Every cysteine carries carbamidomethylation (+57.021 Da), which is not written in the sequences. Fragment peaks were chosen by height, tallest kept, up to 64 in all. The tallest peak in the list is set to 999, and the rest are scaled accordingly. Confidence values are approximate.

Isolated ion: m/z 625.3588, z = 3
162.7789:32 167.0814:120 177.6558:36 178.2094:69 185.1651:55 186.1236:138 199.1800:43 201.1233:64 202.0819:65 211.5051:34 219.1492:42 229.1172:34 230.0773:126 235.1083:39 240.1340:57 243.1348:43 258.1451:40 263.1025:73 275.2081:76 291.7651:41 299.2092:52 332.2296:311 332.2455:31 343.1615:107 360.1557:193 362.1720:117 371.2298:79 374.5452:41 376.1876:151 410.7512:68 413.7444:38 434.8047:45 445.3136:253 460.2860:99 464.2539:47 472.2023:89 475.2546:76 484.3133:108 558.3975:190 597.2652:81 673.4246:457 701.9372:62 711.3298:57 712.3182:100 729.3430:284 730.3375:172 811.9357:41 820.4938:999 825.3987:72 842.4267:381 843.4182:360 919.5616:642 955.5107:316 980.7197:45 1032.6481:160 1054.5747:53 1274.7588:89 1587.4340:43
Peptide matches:
* NDLEKEIIVFDILGKK: very high, 99%
Modified residues: none | Molecular formula: C86H144N20O26 | Calculated mass: 1873.0561 Da | Precursor error: -0.8 ppm | Share of listed intensity explained: 78% | Backbone bonds with an ion: 12 of 15 | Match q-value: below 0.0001 | Precursor neutral mass: 1873.055 Da | Stretches of unproven order: N1-D2, K5-E6
Peak assignments:
186.1236: internal GK
201.1233: internal DL-CO
202.0819: a2
229.1172: internal DL
230.0773: b2
235.1083: internal FD-CO
240.1340: internal EK-H2O
243.1348: internal LE
258.1451: internal EK
263.1025: internal FD
275.2081: y2
299.2092: internal LGK
332.2296: y3
343.1615: b3
362.1720: internal VFD
371.2298: internal LEK
376.1876: internal FDI
410.7512: y7^2
445.3136: y4
460.2860: y8^2
472.2023: b4
475.2546: internal IVFD
484.3133: internal KEII
558.3975: y5
673.4246: y6
701.9372: y12^2
711.3298: b6-H2O
712.3182: b6-NH3
729.3430: b6
820.4938: y7
825.3987: b7-NH3
842.4267: b7
919.5616: y8
955.5107: b8
1032.6481: y9
1054.5747: b9

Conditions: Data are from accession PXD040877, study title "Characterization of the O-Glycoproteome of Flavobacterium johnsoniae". The biological material was derived from Flavobacterium johnsoniae UW101. Recorded for this sample: strain: UW101; extract: SDS-PAGE gel bands, trypsin digest. The protease used was trypsin. The instrument used was Orbitrap Fusion Lumos.